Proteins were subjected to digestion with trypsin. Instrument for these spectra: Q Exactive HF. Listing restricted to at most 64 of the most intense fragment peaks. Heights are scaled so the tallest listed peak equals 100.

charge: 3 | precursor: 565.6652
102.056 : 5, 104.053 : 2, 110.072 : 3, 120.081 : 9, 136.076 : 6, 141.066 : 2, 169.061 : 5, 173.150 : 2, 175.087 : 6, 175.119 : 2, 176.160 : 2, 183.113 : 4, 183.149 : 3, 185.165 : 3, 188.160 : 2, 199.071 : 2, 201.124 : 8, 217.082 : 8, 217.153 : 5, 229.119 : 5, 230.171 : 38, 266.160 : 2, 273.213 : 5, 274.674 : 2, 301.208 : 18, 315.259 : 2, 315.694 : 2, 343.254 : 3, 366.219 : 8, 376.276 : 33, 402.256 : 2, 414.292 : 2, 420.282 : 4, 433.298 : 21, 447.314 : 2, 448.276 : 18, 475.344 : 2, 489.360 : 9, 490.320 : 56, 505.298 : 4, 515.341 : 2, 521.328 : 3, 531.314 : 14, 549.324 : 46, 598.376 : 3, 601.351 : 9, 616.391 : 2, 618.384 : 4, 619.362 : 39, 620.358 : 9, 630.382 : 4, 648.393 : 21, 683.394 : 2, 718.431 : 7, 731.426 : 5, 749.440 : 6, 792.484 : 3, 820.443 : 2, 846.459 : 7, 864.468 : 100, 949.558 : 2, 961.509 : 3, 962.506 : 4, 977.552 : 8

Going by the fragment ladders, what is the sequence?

The precursor appears at m/z 565.6652 with charge 3+; its neutral mass is 1693.974 Da.

In the y series, reading runs from the C-terminus and begins at water plus a proton (19.018):
y1 376.276: +357.258 = K(+229.16)
y2 433.298: +57.022 = G
y3 490.320: +57.022 = G
y4 619.362: +129.042 = E
y5 718.431: +99.069 = V
MH+ - last y ion: 976.55 = a gap that this step does not resolve

Beginning at a proton (1.007), read the b ions from the N-terminus:
b1 301.208: +300.201 = A with the terminal +229.16
b2 448.276: +147.068 = F
b3 549.324: +101.048 = T
b4 648.393: +99.069 = V
b5 749.440: +101.047 = T
b6 864.468: +115.028 = D
b7 977.552: +113.084 = L/I

The peptide that matches is (tmt)-AFTVTDLVEGGK(tmt), with a calculated mass of 1693.966 Da. Caveat: nothing in these steps tells L from I.

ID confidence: very strong, 99%
Interpreted peaks:
376.276 → y1 +K(tmt)
433.298 → y2 +G
217.153 → y2^2
490.320 → y3 +G
619.362 → y4 +E
718.431 → y5 +V
301.208 → b1 +(tmt)-A
448.276 → b2 +F
549.324 → b3 +T
648.393 → b4 +V
749.440 → b5 +T
864.468 → b6 +D
977.552 → b7 +L
601.351 → y4-H2O
531.314 → b3-H2O
630.382 → b4-H2O
731.426 → b5-H2O
846.459 → b6-H2O
273.213 → a1
420.282 → a2
521.328 → a3
949.558 → a7
183.113 → internal TV-H2O
199.071 → internal TD-H2O
201.124 → internal TV
217.082 → internal TD
229.119 → internal DL
102.056 → immonium E
120.081 → immonium F
230.171 → intact tag